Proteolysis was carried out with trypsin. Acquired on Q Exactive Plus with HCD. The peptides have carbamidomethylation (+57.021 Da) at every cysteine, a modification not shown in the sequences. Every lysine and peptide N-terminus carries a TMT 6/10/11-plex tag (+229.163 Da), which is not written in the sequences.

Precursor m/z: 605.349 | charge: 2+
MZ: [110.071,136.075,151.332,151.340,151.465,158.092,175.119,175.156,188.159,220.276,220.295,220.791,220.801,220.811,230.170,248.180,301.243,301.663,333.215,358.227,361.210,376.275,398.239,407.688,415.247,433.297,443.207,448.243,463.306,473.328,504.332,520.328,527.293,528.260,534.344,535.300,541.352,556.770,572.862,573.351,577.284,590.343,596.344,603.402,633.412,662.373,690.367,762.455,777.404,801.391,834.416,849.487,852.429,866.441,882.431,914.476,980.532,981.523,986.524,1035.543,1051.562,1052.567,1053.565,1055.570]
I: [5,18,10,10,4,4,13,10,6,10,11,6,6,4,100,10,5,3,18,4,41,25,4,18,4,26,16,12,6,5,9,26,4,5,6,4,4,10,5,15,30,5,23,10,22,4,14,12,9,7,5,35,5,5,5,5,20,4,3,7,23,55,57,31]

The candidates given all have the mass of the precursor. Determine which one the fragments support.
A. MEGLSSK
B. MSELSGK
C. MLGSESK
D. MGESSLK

(B)
Matched ions (b and y): 5 for A, 12 for B, 5 for C and 4 for D.

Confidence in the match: 0.99
Assignments: 230.170 intact tag, 361.210 b(1), 849.487 y(6), 577.284 b(3), 520.328 y(3), 433.297 y(2), 376.275 y(1), 596.344 precursor-H2O^2+, 633.412 y(4), 333.215 a(1), 690.367 b(4), 448.243 b(2), 762.455 y(5), 777.404 b(5), 834.416 b(6), 662.373 a(4)